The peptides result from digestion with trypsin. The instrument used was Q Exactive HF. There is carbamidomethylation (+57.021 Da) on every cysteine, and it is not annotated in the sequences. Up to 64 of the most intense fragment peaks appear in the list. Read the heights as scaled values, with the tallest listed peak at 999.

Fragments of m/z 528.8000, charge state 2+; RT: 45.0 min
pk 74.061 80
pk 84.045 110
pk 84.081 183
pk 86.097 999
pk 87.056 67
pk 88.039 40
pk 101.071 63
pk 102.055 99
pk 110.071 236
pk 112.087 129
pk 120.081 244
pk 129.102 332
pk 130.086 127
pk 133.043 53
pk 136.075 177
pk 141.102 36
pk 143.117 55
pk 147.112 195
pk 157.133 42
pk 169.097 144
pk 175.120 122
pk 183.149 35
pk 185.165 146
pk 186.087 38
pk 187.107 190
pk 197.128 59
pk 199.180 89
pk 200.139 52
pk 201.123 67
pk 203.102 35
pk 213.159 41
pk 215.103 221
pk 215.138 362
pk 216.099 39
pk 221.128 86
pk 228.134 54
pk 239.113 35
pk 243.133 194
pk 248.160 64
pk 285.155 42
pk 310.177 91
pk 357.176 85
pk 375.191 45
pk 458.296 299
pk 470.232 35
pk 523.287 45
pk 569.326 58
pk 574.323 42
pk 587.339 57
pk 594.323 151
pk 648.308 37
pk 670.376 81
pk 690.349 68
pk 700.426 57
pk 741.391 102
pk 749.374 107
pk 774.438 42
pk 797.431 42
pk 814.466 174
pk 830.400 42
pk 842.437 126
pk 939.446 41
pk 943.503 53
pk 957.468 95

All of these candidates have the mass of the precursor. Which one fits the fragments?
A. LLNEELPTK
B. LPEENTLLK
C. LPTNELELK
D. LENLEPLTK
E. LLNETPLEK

(D)
Matching b and y ions: 5 for A, 2 for B, 2 for C, 9 for D and 3 for E.

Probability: 99%
Peak annotations:
m/z 74.061: immonium T
m/z 84.045: immonium E-H2O
m/z 84.081: immonium K-NH3
m/z 86.097: immonium L/I
m/z 87.056: immonium N
m/z 102.055: immonium E
m/z 129.102: y1-H2O+
m/z 130.086: y1-NH3+
m/z 147.112: y1+
m/z 215.138: a2+
m/z 243.133: b2+
m/z 248.160: y2+
m/z 357.176: b3+
m/z 458.296: y4+
m/z 569.326: y5-H2O+
m/z 587.339: y5+
m/z 700.426: y6+
m/z 814.466: y7+
m/z 943.503: y8+